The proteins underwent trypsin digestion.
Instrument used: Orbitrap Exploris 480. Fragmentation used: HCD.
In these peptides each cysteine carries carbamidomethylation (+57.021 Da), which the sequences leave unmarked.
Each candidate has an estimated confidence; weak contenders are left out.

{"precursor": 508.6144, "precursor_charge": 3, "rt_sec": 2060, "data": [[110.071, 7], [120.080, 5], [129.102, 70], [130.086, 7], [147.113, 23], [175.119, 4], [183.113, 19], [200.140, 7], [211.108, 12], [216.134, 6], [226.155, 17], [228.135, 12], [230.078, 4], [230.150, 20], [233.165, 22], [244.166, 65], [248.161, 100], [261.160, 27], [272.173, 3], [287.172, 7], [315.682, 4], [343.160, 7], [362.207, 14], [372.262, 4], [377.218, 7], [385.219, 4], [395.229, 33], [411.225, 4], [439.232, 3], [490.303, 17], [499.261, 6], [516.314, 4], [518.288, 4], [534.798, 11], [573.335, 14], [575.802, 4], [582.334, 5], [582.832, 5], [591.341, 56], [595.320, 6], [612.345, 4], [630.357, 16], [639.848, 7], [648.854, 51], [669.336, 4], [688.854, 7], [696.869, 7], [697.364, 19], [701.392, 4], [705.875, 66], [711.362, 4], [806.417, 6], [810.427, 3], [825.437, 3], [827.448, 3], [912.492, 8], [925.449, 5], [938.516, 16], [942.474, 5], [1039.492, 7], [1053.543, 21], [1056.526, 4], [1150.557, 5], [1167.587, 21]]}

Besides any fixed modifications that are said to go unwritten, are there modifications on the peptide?
No, none.

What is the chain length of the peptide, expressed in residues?
15 residues.

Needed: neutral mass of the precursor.
1522.821 Da, from (m/z − 1.00728) × 3.

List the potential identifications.
LNDLRPNAGGGSKPK (confidence 99%)

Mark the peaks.
y1 = 147.113 | y2 = 244.166 | y3 = 372.262 | y4^2+ = 230.150 | y5 = 516.314 | y6 = 573.335 | y6^2+ = 287.172 | y7 = 630.357 | y7^2+ = 315.682 | y8 = 701.392 | y10 = 912.492 | y11^2+ = 534.798 | y12^2+ = 591.341 | y13^2+ = 648.854 | y14^2+ = 705.875 | b2 = 228.135 | b3 = 343.160 | b5 = 612.345 | y1-18 = 129.102 | y1-17 = 130.086 | y2-18 = 226.155 | y12-18^2+ = 582.334 | y12-17^2+ = 582.832 | y13-18^2+ = 639.848 | y14-18^2+ = 696.869 | y14-17^2+ = 697.364 | b2-17 = 211.108 | b5-17 = 595.320 | b7-17 = 806.417 | b8-17^2+ = 439.232 | a2 = 200.140 | internal SK = 216.134 | internal ND = 230.078 | internal DLR = 385.219 | internal NDLR = 499.261